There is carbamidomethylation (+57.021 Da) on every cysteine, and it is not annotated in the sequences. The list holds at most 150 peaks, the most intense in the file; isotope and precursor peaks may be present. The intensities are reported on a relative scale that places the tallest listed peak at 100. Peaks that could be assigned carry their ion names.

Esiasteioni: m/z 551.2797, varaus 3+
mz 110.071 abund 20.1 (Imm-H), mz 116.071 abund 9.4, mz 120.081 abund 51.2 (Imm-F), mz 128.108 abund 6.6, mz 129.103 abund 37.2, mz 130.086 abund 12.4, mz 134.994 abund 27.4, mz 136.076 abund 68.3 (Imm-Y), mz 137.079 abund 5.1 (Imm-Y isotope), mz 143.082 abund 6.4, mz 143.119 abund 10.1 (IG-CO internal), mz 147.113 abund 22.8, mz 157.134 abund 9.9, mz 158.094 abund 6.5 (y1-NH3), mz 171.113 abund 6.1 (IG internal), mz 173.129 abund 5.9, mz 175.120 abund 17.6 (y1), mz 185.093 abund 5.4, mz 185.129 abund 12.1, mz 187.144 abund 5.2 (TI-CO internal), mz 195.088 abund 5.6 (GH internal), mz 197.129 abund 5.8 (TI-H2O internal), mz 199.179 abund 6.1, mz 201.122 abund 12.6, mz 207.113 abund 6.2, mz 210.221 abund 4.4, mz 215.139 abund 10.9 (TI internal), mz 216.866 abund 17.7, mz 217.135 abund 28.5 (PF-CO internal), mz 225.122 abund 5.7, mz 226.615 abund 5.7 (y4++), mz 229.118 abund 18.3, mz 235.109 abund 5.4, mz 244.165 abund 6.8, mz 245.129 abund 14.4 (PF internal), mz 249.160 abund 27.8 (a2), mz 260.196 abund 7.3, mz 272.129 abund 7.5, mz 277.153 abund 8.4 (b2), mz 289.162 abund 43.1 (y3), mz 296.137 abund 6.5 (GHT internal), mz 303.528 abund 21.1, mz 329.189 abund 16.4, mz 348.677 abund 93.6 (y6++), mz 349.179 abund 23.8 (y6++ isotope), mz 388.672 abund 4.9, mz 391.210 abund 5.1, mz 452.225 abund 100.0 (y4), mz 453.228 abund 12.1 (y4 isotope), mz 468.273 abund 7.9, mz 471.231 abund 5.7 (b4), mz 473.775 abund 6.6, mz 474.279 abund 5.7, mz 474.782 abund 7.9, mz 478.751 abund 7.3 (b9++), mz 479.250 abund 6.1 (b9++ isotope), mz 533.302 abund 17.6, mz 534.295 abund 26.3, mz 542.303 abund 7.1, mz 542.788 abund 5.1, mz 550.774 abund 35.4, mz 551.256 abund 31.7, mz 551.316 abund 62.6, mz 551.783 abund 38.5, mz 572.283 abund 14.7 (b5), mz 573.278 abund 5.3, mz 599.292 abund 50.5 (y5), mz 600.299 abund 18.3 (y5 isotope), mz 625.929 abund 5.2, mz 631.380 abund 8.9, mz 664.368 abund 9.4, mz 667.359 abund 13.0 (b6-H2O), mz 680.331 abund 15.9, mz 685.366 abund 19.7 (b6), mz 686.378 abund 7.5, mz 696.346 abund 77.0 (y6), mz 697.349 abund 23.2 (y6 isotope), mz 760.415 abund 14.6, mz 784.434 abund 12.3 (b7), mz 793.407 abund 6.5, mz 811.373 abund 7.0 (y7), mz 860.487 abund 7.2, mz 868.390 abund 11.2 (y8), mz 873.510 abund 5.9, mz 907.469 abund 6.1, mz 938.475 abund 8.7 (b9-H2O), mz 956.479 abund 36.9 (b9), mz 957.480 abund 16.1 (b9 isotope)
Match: YIGHTIVGDPFYGGR [high, 99%]
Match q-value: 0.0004; From protein: Pseudouridine synthase (KB449_16285, A0ABT6TI66); Location: 285-299

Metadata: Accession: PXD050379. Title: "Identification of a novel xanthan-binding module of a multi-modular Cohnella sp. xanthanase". organism=Cohnella sp. Conditions of this sample: strain: 56 VKM B-36720; genome: JAZDQE000000000; material: culture supernatant (secretome); extract: in-gel tryptic digest. The proteins had been digested by trypsin. Data were collected with HCD fragmentation on Q Exactive HF.